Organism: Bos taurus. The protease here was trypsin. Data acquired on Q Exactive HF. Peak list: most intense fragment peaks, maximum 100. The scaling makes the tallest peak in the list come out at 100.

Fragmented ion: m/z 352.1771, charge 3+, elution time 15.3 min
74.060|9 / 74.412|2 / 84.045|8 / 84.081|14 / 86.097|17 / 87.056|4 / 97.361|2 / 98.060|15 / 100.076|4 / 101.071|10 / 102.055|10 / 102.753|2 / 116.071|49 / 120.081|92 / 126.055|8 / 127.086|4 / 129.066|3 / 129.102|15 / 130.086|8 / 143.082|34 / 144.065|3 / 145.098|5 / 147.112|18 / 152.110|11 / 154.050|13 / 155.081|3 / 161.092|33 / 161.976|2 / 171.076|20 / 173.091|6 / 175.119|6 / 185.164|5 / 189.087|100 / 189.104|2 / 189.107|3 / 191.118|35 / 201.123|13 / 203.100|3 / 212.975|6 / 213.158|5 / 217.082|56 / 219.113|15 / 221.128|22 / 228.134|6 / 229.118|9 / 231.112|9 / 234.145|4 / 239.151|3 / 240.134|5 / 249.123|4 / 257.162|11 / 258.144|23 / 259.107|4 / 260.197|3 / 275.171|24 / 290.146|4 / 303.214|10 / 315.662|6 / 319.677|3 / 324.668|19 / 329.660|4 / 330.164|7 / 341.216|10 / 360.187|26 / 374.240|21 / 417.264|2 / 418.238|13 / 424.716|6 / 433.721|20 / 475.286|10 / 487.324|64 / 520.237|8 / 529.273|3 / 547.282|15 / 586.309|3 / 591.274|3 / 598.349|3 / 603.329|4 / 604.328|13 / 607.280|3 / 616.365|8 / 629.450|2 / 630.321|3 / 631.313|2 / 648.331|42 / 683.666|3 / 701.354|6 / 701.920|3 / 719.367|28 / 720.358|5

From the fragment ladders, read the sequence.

Precursor m/z 352.1771 at 3+ works out to 1053.509 Da neutral mass.

From the C-terminus, the y series, with water plus one proton (19.018) as its origin:
y1 147.112: +128.094 = K
y2 303.214: +156.102 = R
y3 418.238: +115.024 = D
y4 547.282: +129.044 = E
y5 648.331: +101.049 = T
y6 719.367: +71.036 = A
What remains between the final y ion and the whole peptide (MH+)? 335.15 = an open gap

These steps get as far as [335.15]ATEDRK, leaving the gaps open.

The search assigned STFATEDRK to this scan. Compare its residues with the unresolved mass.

STF accounts for the 335.15 gap (calc. 335.148).
The peptide's calculated mass is 1053.509 Da.

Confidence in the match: high
Annotated peaks:
74.060	y1++
84.045	immonium E-H2O
84.081	immonium K-NH3
102.055	immonium E
120.081	immonium F
129.102	y1-H2O
130.086	y1-NH3
145.098	int(AT-CO)
147.112	y1
152.110	y2++
155.081	int(AT-H2O)
161.092	a2
171.076	b2-H2O
173.091	int(AT)
189.087	b2
191.118	int(FA-CO)
219.113	int(FA)
221.128	int(TF-CO)
231.112	int(TF-H2O)
249.123	int(TF)
303.214	y2
315.662	y5-H2O++
324.668	y5++
360.187	y6++
418.238	y3
424.716	y7-H2O++
433.721	y7++
529.273	y4-H2O
547.282	y4
630.321	y5-H2O
648.331	y5
701.354	y6-H2O
719.367	y6